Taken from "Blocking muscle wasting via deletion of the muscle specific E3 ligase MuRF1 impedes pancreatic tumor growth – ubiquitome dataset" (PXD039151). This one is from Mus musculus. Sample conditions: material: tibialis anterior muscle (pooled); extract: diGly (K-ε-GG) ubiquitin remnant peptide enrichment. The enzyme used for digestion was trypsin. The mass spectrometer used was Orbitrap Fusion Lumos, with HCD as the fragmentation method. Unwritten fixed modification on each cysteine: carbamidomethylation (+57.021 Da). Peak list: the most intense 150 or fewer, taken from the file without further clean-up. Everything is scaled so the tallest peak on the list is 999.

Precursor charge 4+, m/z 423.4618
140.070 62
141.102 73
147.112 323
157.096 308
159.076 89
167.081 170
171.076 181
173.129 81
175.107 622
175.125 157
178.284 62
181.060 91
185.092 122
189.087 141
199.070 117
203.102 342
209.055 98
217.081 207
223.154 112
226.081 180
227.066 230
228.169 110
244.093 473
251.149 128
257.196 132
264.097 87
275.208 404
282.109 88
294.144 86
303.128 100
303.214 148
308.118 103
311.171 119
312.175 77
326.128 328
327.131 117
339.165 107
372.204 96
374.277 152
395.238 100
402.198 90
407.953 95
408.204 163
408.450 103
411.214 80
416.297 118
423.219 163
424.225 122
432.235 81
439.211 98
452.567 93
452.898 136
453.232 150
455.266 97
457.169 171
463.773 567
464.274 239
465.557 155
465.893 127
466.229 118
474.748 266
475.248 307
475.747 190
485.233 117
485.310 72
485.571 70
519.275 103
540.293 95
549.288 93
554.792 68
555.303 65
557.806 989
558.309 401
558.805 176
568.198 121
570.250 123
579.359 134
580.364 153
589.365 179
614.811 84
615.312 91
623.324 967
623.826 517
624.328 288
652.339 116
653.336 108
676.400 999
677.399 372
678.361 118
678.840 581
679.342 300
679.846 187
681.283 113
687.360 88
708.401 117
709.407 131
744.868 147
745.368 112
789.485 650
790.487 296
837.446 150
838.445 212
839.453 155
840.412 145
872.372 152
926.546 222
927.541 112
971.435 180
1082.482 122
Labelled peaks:
147.112 y1
175.107 a2
185.092 b2-H2O
189.087 internal-TD-CO
199.070 internal-TD-H2O
203.102 b2
217.081 internal-TD
223.154 internal-HI-CO
228.169 internal-VK
244.093 internal-DQ
251.149 internal-HI
257.196 y2-H2O
275.208 y2
303.128 internal-SSQ
326.128 internal-GMH
327.131 internal-GMH M+1
372.204 y10+++
374.277 y3
402.198 internal-SSQV
439.211 internal-GMHI
455.266 y8-NH3++
457.169 internal-MGMH
463.773 y8++
464.274 y8++ M+1
485.310 y4-NH3
549.288 y10-NH3++
557.806 y10++
558.309 y10++ M+1
589.365 y5
614.811 y11-NH3++
615.312 y11-NH3++ M+1
623.324 y11++
623.826 y11++ M+1
624.328 y11++ M+2
676.400 y6
677.399 y6 M+1
678.840 y12-NH3++
679.342 y12-NH3++ M+1
679.846 y12-NH3++ M+2
687.360 y12++
744.868 y13++
745.368 y13++ M+1
789.485 y7
790.487 y7 M+1
926.546 y8
927.541 y8 M+1
Best candidate: TTDQMGMHISSQVKK
Probability: 99%
Mods: none
Chemical formula: C69H119N21O24S2
Monoisotopic mass: 1689.8178 Da
Source protein: Titin (Ttn, A2ASS6)
Residues: 780-794
Species: Mus musculus